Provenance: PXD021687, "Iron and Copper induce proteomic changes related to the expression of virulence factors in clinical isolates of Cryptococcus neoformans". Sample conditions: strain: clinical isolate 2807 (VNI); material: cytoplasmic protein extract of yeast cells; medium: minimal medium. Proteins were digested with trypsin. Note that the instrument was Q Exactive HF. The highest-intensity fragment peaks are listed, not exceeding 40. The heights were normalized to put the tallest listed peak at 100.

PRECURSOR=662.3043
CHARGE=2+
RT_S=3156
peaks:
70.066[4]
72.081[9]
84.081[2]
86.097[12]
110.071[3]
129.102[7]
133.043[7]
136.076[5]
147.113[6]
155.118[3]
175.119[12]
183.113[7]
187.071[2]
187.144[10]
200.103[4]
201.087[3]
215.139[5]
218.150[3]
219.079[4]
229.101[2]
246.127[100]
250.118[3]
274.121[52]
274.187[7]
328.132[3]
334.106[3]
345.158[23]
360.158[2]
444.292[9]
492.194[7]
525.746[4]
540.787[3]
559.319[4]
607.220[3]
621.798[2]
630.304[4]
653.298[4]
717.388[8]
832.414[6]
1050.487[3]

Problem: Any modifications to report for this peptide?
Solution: Yes, it has carbamidomethylation on C1 and oxidation on M4.

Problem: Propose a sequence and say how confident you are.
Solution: C(+57.02)IAM(+15.99)DGTDGLVR
ID confidence: firm, 99%

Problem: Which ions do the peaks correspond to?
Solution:
a2 246.127
b2 274.121
b3 345.158
L/I immonium 86.097
y1 175.119
y4 444.292
V immonium 72.081
y7 717.388
b4 492.194
a1 133.043
y2 274.187
y8 832.414
precursor-18^2 653.298
int AM(+15.99) 219.079
precursor-64^2 630.304
y5 559.319
y10^2 525.746
b5 607.220
int AM(+15.99)D 334.106
y10 1050.487